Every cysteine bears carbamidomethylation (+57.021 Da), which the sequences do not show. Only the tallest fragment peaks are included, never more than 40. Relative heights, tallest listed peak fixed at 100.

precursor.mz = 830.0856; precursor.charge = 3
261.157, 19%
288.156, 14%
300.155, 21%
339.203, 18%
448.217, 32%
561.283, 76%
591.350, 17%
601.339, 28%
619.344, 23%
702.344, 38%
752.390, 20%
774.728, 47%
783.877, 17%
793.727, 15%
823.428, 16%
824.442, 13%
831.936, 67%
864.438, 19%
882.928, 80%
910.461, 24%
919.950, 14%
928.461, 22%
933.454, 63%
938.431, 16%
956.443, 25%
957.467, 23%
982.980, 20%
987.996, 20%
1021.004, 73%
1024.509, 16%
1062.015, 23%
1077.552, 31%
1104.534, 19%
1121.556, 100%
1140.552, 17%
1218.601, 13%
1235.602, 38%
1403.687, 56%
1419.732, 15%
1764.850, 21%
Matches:
  SLSYYDQVIAINPNSANTYLNK | 0.99
Mods: none
Matched intensity: 34%
Measured neutral mass: 2487.235 Da
Residues the ladder does not order: S1-S3, Y4-V8, N17-L20, N21-K22
Peaks accounted for:
  261.157 y2
  288.156 b3
  561.283 y10²⁺
  752.390 y6
  823.428 y7
  910.461 y8
  938.431 b8-H2O
  956.443 b8
  1024.509 y9
  1104.534 y10-NH3
  1121.556 y10
  1140.552 b10
  1235.602 y11
  1419.732 y13

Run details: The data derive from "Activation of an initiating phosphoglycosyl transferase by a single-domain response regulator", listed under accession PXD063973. The sample originates from Myxococcus xanthus DK 1622. The digesting enzyme was trypsin. Acquisition details: instrument Orbitrap Exploris 480, fragmentation HCD.